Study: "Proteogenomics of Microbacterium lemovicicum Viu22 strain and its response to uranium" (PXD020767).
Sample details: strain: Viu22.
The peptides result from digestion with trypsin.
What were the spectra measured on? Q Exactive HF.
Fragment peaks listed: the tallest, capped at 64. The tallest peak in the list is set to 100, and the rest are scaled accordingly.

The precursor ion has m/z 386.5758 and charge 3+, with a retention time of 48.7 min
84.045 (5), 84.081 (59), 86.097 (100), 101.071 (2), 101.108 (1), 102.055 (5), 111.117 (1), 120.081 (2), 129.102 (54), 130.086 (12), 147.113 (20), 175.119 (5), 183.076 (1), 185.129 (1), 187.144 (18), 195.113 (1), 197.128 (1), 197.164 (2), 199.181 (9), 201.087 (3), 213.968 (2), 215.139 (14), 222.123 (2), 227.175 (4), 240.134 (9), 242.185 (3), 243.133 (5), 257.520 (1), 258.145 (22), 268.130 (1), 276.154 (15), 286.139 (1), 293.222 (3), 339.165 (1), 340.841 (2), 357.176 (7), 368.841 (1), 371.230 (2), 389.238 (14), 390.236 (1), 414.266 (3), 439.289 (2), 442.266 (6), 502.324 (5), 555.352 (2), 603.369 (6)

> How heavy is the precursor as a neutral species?
In daltons, 1156.706, from (m/z − 1.00728) × 3.

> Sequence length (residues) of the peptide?
Number of residues: 10.

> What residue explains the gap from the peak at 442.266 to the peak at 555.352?
A residue mass of 113.084, that of leucine or isoleucine (L/I), matches the observed gap of 113.086.

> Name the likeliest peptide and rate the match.
LKEAITLIEK
Conf.: almost certain

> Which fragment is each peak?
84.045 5 imm(E-H2O)
84.081 59 imm(K-NH3)
86.097 100 imm(L/I)
101.071 2 ?
101.108 1 imm(K)
102.055 5 imm(E)
111.117 1 ?
120.081 2 ?
129.102 54 y1-H2O
130.086 12 y1-NH3
147.113 20 y1
175.119 5 ?
183.076 1 internal EA-H2O
185.129 1 internal AI
187.144 18 internal IT-CO
195.113 1 ?
197.128 1 internal IT-H2O
197.164 2 ?
199.181 9 internal LI-CO
201.087 3 internal EA
213.968 2 ?
215.139 14 internal IT
222.123 2 ?
227.175 4 internal LI
240.134 9 ?
242.185 3 b2
243.133 5 internal IE
257.520 1 ?
258.145 22 y2-H2O
268.130 1 ?
276.154 15 y2
286.139 1 ?
293.222 3 ?
339.165 1 ?
340.841 2 ?
357.176 7 ?
368.841 1 ?
371.230 2 b3
389.238 14 y3
390.236 1 ?
414.266 3 ?
439.289 2 ?
442.266 6 b4
502.324 5 y4
555.352 2 b5
603.369 6 y5